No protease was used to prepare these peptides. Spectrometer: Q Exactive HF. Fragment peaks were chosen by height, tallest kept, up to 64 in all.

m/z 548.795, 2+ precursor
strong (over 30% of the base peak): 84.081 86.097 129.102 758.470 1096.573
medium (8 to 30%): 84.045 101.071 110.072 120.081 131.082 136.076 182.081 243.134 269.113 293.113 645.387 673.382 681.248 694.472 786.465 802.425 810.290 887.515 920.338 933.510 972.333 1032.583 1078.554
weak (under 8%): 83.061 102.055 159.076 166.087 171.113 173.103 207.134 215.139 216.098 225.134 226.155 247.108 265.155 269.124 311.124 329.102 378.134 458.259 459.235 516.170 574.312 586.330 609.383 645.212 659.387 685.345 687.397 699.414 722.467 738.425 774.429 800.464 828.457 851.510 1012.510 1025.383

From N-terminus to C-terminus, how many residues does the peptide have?
Its length is 9 residues.

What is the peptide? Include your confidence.
RAKM[+15.9949]AVIEY (95%)

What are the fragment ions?
* 182.08 = y1
* 311.12 = y2
* 574.31 = b5
* 673.38 = b6
* 786.47 = b7
* 458.26 = b8²⁺
* 293.11 = y2-H2O
* 243.13 = b4-H2O²⁺
* 609.38 = b6-CH4SO
* 722.47 = b7-CH4SO
* 851.51 = b8-CH4SO
* 645.39 = a6
* 758.47 = a7
* 84.05 = imm(E-H2O)
* 84.08 = imm(K-NH3)
* 86.10 = imm(L/I)
* 102.06 = imm(E)
* 136.08 = imm(Y)

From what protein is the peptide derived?
Large ribosomal subunit protein bL17m (MRPL17, Q9NRX2, Homo sapiens), residues 117 to 125.

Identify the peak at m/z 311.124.
m/z 311.124 is y2: the last 2 residues (EY), charge 1+.

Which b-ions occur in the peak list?
b5, b6, b7 and b8.

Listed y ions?
y1 and y2.